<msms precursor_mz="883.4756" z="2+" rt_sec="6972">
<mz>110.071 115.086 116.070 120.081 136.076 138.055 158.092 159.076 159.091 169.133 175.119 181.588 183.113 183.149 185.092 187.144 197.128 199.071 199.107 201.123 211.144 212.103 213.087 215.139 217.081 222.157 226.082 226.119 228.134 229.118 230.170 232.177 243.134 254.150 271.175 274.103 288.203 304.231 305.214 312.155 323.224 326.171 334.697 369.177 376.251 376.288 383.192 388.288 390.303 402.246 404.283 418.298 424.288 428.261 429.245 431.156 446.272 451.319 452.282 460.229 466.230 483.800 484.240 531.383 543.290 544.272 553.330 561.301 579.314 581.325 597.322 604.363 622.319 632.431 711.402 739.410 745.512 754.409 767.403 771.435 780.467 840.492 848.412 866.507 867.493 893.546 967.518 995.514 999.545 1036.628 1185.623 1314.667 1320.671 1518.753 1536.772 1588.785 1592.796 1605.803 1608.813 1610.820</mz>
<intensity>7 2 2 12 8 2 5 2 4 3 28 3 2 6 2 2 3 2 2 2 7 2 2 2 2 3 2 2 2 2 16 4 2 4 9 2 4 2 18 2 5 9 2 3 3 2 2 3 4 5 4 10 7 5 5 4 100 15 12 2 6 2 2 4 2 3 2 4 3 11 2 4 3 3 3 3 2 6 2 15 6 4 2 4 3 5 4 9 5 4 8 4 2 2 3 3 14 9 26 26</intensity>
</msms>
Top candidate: (tmtpro)-FEWDLPLDGTLR (99%)
Modified residues: a TMTpro tag on the N-terminus; Monoisotopic mass: 1764.9371 Da; Precursor error: -0.3 ppm; Cleavages seen: 8 of 11; Protein match: Extended synaptotagmin-1 (Esyt1, Q3U7R1); Position in protein: 1029-1040; Taxon: Mus musculus; Residues the ladder does not order: D4-L5, P6-L7, G9-T10
Peak annotations: 175.12 [y1 +R] | 288.20 [y2 +L] | 446.27 [y4 +GT] | 561.30 [y5 +D] | 771.44 [y7 +PL] | 999.55 [y9 +DL] | 1185.62 [y10 +W] | 1314.67 [y11 +E] | 452.28 [b1 +(tmtpro)-F] | 581.33 [b2 +E] | 767.40 [b3 +W] | 995.51 [b5 +DL] | 1320.67 [b8 +PLD] | 158.09 [y1-17] | 271.18 [y2-17] | 428.26 [y4-18] | 429.25 [y4-17] | 543.29 [y5-18] | 544.27 [y5-17] | 754.41 [y7-17] | 866.51 [y8-18] | 867.49 [y8-17] | 424.29 [a1] | 553.33 [a2] | 739.41 [a3] | 967.52 [a5] | 159.08 [GT internal] | 183.15 [LP-28 internal] | 187.14 [TL-28 internal] | 197.13 [TL-18 internal] | 201.12 [DL-28 internal] | 211.14 [LP internal] | 215.14 [TL internal] | 229.12 [DL internal] | 274.10 [DGT internal] | 326.17 [DLP internal] | 383.19 [PLDG internal] | 431.16 [EWD internal] | 484.24 [PLDGT internal] | 597.32 [PLDGTL internal] | 120.08 [immonium F] | 159.09 [immonium W] | 305.21 [whole tag]

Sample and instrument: Source species: Mus musculus. Sample details: material: chondrocytes; extract: total protein (unenriched); fraction: 06. Digestion: trypsin. Data acquired on Orbitrap Fusion Lumos.